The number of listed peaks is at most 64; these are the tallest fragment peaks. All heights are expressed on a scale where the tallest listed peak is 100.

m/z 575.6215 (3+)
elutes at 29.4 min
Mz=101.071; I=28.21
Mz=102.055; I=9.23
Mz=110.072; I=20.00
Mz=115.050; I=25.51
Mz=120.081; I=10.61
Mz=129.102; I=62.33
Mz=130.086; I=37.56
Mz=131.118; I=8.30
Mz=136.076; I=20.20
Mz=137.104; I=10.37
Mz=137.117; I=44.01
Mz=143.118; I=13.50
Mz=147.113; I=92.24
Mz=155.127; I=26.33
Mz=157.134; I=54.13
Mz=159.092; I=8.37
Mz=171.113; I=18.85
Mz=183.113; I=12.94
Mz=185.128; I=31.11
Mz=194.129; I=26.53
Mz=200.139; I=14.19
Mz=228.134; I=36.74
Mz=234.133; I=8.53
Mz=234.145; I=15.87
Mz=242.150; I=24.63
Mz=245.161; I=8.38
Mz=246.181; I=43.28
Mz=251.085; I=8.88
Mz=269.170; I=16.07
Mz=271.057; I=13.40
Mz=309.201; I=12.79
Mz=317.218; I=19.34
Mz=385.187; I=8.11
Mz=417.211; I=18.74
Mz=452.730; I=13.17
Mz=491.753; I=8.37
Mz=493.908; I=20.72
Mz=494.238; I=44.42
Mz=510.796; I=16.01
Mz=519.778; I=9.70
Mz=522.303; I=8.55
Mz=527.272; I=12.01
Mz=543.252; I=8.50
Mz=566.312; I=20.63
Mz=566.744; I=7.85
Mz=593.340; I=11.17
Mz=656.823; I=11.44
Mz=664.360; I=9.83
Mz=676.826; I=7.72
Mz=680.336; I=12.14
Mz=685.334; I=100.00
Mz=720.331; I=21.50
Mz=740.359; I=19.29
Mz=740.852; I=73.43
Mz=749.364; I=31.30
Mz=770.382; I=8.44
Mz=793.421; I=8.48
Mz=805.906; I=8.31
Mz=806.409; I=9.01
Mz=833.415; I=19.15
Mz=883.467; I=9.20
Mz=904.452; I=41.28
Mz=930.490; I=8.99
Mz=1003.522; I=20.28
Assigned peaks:
mz,ion
147.113,y1
234.145,y2
680.336,y6
793.421,y7
656.823,y12^2+
685.334,y13^2+
749.364,y14^2+
805.906,y15^2+
115.050,b1
228.134,b2
129.102,y1-18
130.086,y1-17
676.826,y13-17^2+
740.359,y14-18^2+
740.852,y14-17^2+
200.139,a2
101.071,imm(Q)
110.072,imm(H)
120.081,imm(F)
806.409,y15^2+ 13C
Suggested sequence: (carb)-AIQGGTSHHLGQNFSK (confidence 99%)
Modified residues: carbamylation on the N-terminus; Formula: C73H113N25O24; Theoretical neutral mass: 1723.8390 Da; Error: +2.1 ppm; Intensity explained: 44%; Bonds covered: 8 of 15; Protein: Bifunctional glutamate/proline--tRNA ligase (EPRS1, P07814); Measured neutral mass: 1723.843 Da

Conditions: The sample originates from Homo sapiens. Conditions of this sample: material: cells; strain: 143B.TK- and its rho0 derivative (mixed); method: SILAC labelling, Q Exactive; silac mix: rho0 cells versus parental 143B.TK- cells. The peptides come from proteins digested with trypsin. Fragmentation used: HCD.